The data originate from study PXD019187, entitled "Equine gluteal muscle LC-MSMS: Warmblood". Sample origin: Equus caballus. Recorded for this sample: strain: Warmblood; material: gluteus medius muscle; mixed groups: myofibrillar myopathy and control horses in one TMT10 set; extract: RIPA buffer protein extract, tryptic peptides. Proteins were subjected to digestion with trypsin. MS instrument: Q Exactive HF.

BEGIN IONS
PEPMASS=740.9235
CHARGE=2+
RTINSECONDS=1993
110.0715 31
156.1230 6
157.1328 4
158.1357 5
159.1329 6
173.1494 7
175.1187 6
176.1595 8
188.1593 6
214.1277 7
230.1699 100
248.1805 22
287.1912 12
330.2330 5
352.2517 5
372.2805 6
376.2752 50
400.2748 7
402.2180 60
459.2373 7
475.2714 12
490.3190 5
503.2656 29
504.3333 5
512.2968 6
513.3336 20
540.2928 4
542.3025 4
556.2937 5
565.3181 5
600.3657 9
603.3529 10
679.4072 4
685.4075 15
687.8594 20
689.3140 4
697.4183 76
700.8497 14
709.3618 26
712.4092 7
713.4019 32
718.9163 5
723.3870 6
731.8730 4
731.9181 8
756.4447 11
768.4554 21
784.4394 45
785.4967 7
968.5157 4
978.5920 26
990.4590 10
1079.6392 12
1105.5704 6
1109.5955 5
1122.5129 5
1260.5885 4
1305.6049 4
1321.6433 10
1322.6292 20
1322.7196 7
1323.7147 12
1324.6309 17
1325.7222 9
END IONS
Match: [TMT6plex]-GDTPLAPSHK[TMT6plex]
P(correct): 99%
Alternative assignments: none close
PTMs: a TMT 6/10/11-plex tag on the N-terminus and a TMT 6/10/11-plex tag on K10
Elemental formula: C60[13C]8H111N15[15N]2O19
Calculated monoisotopic mass: 1479.8451 Da
Backbone bonds with an ion: 8 of 9
Protein: Obscurin (OBSCN, A0A9L0SKN7)
Residues: 2741-2750
Species: Equus caballus
Measured neutral mass: 1479.832 Da
Order taken from the database: P4-L5
Peak annotations:
376.2752	y1
513.3336	y2
600.3657	y3
697.4183	y4
768.4554	y5
978.5920	y7
1079.6392	y8
287.1912	b1
402.2180	b2
503.2656	b3
713.4019	b5
784.4394	b6
968.5157	b8
679.4072	y4-H2O
475.2714	a3
685.4075	a5
756.4447	a6
731.9181	prec-H2O^2+
110.0715	immonium H
230.1699	tag ion